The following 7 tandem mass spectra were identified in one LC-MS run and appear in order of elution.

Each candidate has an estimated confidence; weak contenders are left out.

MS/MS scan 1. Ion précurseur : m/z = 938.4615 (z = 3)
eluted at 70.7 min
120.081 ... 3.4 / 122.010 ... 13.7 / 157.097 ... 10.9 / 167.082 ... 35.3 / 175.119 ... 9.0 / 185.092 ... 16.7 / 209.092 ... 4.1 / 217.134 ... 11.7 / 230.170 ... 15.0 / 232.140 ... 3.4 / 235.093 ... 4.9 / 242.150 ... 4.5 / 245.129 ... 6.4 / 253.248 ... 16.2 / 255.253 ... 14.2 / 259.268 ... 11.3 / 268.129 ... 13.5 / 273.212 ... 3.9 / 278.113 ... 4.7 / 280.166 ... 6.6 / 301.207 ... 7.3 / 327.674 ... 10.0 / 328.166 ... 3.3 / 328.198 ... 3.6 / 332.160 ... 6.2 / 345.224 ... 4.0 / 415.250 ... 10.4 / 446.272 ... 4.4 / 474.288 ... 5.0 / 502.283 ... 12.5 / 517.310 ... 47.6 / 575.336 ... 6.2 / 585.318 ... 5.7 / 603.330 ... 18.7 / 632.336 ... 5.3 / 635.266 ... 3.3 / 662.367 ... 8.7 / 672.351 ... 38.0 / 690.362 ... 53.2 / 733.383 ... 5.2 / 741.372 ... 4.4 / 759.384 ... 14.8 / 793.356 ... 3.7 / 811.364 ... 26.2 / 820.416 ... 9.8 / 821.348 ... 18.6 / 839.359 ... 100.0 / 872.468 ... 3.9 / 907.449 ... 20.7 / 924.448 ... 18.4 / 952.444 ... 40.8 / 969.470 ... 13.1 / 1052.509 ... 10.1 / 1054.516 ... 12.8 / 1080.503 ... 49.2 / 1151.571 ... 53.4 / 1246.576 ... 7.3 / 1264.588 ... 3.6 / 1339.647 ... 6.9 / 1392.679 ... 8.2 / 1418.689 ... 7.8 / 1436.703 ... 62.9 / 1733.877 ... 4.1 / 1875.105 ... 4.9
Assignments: 120.081: immonium F | 157.097: PS-CO internal | 167.082: PS-H2O internal | 175.119: y1 | 185.092: PS internal | 217.134: PF-CO internal | 230.170: cleaved tag | 232.140: y2 | 242.150: IQ internal | 245.129: PF internal | 273.212: a1 | 301.207: b1 | 328.198: y3-NH3 | 332.160: PFS internal | 345.224: y3 | 415.250: b2 | 446.272: y4 | 474.288: a3 | 502.283: b3 | 517.310: y5 | 575.336: a4 | 585.318: b4-H2O | 603.330: b4 | 632.336: y6 | 635.266: PFSSTD internal | 662.367: a5 | 672.351: b5-H2O | 690.362: b5 | 733.383: y7 | 811.364: a6 | 820.416: y8 | 821.348: b6-H2O | 839.359: b6 | 907.449: y9 | 924.448: a7 | 952.444: b7 | 1052.509: a8 | 1054.516: y10 | 1080.503: b8 | 1151.571: y11 | 1246.576: b10-H2O | 1264.588: b10 | 1339.647: y13 | 1418.689: y14-H2O | 1436.703: y14 | 1733.877: y17
Proposed peptide: [+229.1629]-ANSTSC[+45.9877]IQPSIPSTPFSSTDATLGR (90%)
Protein: pyruvate decarboxylase (KIW84_034119, A0A9D4XXQ2)
Species: Pisum sativum
Observed mass: 2812.363 Da

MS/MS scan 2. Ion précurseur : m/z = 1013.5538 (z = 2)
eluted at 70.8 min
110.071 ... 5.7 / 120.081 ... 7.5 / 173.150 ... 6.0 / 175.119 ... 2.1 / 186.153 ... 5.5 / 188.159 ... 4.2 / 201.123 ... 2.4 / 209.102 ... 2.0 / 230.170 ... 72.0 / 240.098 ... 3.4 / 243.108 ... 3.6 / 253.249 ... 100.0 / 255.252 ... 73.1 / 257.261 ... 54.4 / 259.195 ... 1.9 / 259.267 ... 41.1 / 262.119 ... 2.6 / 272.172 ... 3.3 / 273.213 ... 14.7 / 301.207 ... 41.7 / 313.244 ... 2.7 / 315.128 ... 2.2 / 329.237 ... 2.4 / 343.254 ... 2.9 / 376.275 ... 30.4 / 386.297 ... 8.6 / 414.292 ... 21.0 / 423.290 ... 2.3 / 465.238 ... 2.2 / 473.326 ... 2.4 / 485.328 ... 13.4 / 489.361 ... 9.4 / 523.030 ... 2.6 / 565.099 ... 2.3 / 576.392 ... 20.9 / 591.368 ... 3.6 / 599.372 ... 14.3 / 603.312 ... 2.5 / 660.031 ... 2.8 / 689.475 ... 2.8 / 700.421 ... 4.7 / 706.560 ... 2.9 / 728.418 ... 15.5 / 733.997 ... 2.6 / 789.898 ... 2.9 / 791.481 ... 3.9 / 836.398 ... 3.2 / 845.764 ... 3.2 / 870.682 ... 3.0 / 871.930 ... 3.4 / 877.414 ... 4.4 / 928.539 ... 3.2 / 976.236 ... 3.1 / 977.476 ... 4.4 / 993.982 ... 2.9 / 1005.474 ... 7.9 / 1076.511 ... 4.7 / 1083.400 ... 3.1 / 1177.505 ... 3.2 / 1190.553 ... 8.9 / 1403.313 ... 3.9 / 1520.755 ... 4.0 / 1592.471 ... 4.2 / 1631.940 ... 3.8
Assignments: 120.081: immonium F | 230.170: cleaved tag | 273.213: a1 | 301.207: b1 | 315.128: ANE internal | 376.275: y1 | 386.297: a2 | 414.292: b2 | 485.328: b3 | 489.361: y2 | 576.392: y3 | 599.372: b4 | 689.475: y4 | 700.421: a5 | 728.418: b5 | 877.414: b6 | 977.476: a7 | 1005.474: b7 | 1076.511: b8 | 1190.553: b9
Proposed peptide: [+229.1629]-AIANEC[+45.9877]QANFISIK[+229.1629] (90%)
Observed mass: 2025.093 Da

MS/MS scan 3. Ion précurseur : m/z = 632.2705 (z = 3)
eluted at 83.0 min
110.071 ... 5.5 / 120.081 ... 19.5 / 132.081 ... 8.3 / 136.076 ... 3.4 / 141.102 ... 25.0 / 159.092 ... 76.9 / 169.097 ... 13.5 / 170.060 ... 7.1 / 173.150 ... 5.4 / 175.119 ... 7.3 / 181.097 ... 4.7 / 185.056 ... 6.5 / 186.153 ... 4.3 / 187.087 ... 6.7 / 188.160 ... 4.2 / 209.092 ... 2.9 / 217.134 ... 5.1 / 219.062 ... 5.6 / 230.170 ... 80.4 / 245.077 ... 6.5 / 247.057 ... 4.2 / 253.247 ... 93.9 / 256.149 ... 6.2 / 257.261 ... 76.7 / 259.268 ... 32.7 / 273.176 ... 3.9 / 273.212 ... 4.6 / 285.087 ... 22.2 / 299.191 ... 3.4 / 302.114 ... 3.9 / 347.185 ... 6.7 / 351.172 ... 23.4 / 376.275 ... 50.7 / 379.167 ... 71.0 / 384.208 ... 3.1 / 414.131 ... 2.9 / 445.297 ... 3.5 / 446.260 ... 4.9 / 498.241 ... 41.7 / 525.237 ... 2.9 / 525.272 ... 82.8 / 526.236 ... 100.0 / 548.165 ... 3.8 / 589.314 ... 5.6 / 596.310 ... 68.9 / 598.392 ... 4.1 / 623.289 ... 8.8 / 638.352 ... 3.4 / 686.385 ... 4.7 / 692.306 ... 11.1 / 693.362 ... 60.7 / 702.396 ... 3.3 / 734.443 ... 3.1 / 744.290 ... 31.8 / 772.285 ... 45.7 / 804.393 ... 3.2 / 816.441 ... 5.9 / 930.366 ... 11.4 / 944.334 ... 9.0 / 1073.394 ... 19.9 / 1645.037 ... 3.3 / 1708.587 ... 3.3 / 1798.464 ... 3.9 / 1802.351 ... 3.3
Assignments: 120.081: immonium F | 141.102: PA-CO internal | 159.092: immonium W | 169.097: PA internal | 219.062: PC[+45.9877]-CO internal | 230.170: cleaved tag | 245.077: DE internal | 247.057: PC[+45.9877] internal | 302.114: WD internal | 347.185: y4(2+) | 351.172: a1 | 376.275: y1 | 379.167: b1 | 498.241: a2 | 525.272: y2 | 526.236: b2 | 548.165: PC[+45.9877]WD internal | 596.310: y3 | 623.289: b3 | 693.362: y4 | 744.290: a4 | 772.285: b4 | 804.393: y5-H2O | 1073.394: b6
Proposed peptide: [+229.1629]-C[+45.9877]FPC[+45.9877]WDEPAC[+45.9877]K[+229.1629] (90%)
Observed mass: 1893.790 Da

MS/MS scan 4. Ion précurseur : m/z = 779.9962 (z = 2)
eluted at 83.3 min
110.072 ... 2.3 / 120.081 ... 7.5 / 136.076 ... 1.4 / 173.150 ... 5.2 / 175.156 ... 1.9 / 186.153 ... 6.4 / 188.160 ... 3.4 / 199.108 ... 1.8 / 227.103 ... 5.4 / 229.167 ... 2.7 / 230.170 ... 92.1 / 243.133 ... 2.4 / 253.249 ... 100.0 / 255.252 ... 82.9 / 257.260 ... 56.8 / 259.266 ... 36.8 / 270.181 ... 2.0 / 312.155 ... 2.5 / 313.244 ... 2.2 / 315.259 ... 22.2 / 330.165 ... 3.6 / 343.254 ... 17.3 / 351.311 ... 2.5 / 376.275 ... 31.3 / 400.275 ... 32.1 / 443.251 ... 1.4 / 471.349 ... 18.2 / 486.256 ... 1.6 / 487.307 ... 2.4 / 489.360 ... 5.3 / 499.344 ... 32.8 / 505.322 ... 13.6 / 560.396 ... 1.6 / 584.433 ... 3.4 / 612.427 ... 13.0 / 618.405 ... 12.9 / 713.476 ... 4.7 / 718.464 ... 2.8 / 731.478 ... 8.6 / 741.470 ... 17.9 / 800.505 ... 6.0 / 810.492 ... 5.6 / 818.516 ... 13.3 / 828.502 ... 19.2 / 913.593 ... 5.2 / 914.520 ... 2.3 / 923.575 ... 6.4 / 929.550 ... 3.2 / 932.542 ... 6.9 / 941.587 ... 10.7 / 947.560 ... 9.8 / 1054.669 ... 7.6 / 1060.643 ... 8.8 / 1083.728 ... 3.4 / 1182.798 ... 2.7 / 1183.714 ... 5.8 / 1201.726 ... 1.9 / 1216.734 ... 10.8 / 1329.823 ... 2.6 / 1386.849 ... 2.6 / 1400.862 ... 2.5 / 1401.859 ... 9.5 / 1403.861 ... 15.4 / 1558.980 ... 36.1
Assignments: 230.170: cleaved tag | 270.181: GVI internal | 312.155: IES-H2O internal | 315.259: a1 | 330.165: IES internal | 343.254: b1 | 376.275: y1 | 400.275: b2 | 443.251: IESL internal | 471.349: a3 | 487.307: y2-H2O | 499.344: b3 | 505.322: y2 | 584.433: a4 | 612.427: b4 | 618.405: y3 | 713.476: y4-H2O | 731.478: y4 | 741.470: b5 | 800.505: y5-H2O | 810.492: b6-H2O | 818.516: y5 | 828.502: b6 | 913.593: a7 | 923.575: b7-H2O | 929.550: y6-H2O | 941.587: b7 | 947.560: y6 | 1054.669: b8 | 1060.643: y7 | 1183.714: b9 | 1216.734: y9 | 1558.980: precursor
Proposed peptide: (+229.16)-IGVIESLLEK(+229.16) (99%)
Mods: a TMT 6/10/11-plex tag on the N-terminus and a TMT 6/10/11-plex tag on K10
Mass error: +2.0 ppm
Observed mass: 1557.978 Da
Residues whose order the peaks leave open: none

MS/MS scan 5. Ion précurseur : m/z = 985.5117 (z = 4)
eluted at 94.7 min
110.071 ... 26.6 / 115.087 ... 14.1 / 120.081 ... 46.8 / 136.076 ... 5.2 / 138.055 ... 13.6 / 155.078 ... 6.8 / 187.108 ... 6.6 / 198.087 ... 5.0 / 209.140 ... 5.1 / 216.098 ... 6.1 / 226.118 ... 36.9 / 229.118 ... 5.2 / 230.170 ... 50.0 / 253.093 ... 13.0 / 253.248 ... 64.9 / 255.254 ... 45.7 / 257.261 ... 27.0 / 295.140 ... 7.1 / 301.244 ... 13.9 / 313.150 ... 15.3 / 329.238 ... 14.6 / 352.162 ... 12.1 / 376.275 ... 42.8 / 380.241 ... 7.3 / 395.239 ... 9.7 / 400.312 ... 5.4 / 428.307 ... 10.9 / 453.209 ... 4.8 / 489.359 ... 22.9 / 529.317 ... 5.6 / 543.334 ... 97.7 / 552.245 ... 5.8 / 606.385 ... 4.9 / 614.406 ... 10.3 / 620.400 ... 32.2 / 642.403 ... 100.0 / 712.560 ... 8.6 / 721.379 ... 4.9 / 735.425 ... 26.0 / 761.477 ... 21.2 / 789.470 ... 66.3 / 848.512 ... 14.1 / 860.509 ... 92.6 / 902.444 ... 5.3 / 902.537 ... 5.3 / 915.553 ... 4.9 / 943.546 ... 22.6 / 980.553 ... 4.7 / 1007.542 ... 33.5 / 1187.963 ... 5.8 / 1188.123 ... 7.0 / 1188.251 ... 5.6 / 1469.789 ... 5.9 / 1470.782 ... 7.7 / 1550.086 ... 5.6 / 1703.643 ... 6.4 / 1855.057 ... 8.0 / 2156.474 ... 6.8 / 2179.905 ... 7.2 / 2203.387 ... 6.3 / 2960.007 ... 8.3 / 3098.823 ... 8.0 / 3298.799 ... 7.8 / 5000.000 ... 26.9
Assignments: 110.071: immonium H | 120.081: immonium F | 187.108: VS internal | 198.087: QS-H2O internal | 216.098: QS internal | 226.118: PQ internal | 229.118: VE internal | 230.170: cleaved tag | 253.093: DH internal | 295.140: PQS-H2O internal | 301.244: a1 | 313.150: PQS internal | 329.238: b1 | 352.162: VDH internal | 376.275: y1 | 400.312: a2 | 428.307: b2 | 489.359: y2 | 543.334: b3 | 614.406: a4 | 620.400: y3 | 642.403: b4 | 735.425: y4 | 761.477: a5 | 789.470: b5 | 848.512: y5 | 860.509: b6 | 902.444: y13-NH3(2+) | 943.546: b7-CH4SO | 1007.542: b7 | 1470.782: b13-CH4SO
Proposed peptide: (+229.16)-VVDVFAM(+15.99)PQSGTGVSVEAVDHVFQTNMLDMLK(+229.16) (90%)
Mods: a TMT 6/10/11-plex tag on the N-terminus, oxidation on M7 and a TMT 6/10/11-plex tag on K32
Mass error: +3.6 ppm
Observed mass: 3938.018 Da
Residues whose order the peaks leave open: P8-M27

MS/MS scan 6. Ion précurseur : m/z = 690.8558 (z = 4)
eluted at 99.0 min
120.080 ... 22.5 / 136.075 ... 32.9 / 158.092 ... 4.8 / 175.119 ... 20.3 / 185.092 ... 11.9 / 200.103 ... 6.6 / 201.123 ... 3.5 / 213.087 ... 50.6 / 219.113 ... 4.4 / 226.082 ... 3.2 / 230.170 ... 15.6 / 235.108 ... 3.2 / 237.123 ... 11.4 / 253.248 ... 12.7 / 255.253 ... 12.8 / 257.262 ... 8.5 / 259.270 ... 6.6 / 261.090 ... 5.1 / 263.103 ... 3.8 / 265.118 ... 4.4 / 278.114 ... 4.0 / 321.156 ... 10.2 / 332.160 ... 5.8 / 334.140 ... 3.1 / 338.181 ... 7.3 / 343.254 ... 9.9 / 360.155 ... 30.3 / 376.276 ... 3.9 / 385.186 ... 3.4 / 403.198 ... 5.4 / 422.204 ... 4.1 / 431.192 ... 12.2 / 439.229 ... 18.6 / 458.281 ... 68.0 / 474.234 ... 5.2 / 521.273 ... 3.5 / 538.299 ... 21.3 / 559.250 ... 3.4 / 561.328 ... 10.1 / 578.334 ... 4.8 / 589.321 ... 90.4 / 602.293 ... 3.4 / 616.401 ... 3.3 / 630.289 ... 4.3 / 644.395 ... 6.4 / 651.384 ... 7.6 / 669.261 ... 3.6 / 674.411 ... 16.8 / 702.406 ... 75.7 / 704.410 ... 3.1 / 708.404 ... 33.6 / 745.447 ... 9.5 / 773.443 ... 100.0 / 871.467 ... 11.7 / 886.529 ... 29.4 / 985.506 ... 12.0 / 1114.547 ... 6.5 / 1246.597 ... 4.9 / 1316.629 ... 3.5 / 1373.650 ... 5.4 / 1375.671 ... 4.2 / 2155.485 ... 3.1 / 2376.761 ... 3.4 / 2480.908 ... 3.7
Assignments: 120.080: immonium F | 136.075: immonium Y | 158.092: y1-NH3 | 175.119: y1 | 185.092: PD-CO internal | 200.103: AAG internal | 201.123: VT internal | 213.087: PD internal | 219.113: FA internal | 230.170: cleaved tag | 235.108: DF-CO internal | 237.123: TY-CO internal | 261.090: ME internal | 263.103: DF internal | 265.118: TY internal | 278.114: NY internal | 321.156: y2-NH3 | 334.140: DFA internal | 338.181: y2 | 343.254: b1 | 360.155: PDF internal | 422.204: y3-NH3 | 431.192: DMIA internal | 439.229: y3 | 458.281: b2 | 521.273: y4-NH3 | 538.299: y4 | 559.250: PDFAAG internal | 561.328: a3 | 589.321: b3 | 651.384: y5 | 674.411: a4 | 702.406: b4 | 708.404: y6 | 745.447: a5 | 773.443: b5 | 871.467: y7 | 886.529: b6 | 985.506: y8 | 1114.547: y9 | 1316.629: y11 | 1373.650: y12
Proposed peptide: (+229.16)-LDMIAIPDFAAGAMENYGLVTYR (99%)
Mods: a TMT 6/10/11-plex tag on the N-terminus
Mass error: +2.7 ppm
Protein: Aminopeptidase (KIW84_051242, A0A9D4WJM1)
Species: Pisum sativum
Observed mass: 2759.394 Da
Residues whose order the peaks leave open: P7-A11, A13-M14

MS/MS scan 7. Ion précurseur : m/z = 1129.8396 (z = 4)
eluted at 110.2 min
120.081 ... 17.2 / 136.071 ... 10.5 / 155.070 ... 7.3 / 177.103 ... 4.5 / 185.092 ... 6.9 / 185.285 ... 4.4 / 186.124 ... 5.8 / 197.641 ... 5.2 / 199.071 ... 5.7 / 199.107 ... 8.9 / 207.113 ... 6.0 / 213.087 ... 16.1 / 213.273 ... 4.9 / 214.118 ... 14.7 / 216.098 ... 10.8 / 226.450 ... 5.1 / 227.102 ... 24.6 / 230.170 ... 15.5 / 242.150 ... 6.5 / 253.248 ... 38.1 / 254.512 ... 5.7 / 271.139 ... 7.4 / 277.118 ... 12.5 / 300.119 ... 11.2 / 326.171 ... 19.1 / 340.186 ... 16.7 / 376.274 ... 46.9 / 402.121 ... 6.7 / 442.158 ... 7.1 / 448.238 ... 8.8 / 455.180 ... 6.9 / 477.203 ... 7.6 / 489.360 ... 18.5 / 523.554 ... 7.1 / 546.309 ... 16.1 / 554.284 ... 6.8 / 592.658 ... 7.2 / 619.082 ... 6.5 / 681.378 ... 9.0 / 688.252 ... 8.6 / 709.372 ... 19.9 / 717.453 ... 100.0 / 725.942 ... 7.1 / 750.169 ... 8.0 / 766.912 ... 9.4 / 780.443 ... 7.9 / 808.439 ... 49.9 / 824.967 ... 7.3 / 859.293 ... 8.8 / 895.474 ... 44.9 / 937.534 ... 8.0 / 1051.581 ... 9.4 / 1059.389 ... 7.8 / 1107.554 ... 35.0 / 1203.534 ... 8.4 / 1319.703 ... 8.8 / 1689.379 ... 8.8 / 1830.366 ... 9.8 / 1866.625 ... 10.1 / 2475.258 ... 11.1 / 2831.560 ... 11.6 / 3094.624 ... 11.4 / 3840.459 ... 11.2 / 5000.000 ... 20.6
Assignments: 120.081: immonium F | 185.092: SP internal | 186.124: VN-CO internal | 199.107: PE-CO internal | 213.087: PD internal | 214.118: VN internal | 216.098: QS internal | 227.102: PE internal | 230.170: cleaved tag | 242.150: LQ internal | 271.139: VNG internal | 277.118: FE internal | 300.119: SPD internal | 326.171: PDL internal | 340.186: PEL internal | 376.274: y1 | 489.360: y2 | 546.309: b4 | 681.378: a5 | 709.372: b5 | 717.453: y4 | 780.443: a6 | 808.439: b6 | 895.474: b7 | 937.534: y6 | 1051.581: y7 | 1107.554: b9 | 1319.703: b11
Proposed peptide: (+229.16)-AGTSYVSPDLVNVQSFFESVIVPELQSQDVNGYPMLK(+229.16) (90%)
Mods: a TMT 6/10/11-plex tag on the N-terminus and a TMT 6/10/11-plex tag on K37
Mass error: +0.1 ppm
Protein: Importin N-terminal domain-containing protein (KIW84_045479, A0A9D4XN97)
Species: Pisum sativum
Observed mass: 4515.329 Da
Residues whose order the peaks leave open: A1-S4, P8-D9, L10-V11, N12-V30, G32-Y33, P34-M35

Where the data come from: Sample source (organism): Lathyrus oleraceus subsp. oleraceus. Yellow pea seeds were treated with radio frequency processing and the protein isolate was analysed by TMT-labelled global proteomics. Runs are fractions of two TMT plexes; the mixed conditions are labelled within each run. Cleavage enzyme: trypsin. Spectra were acquired on Q Exactive.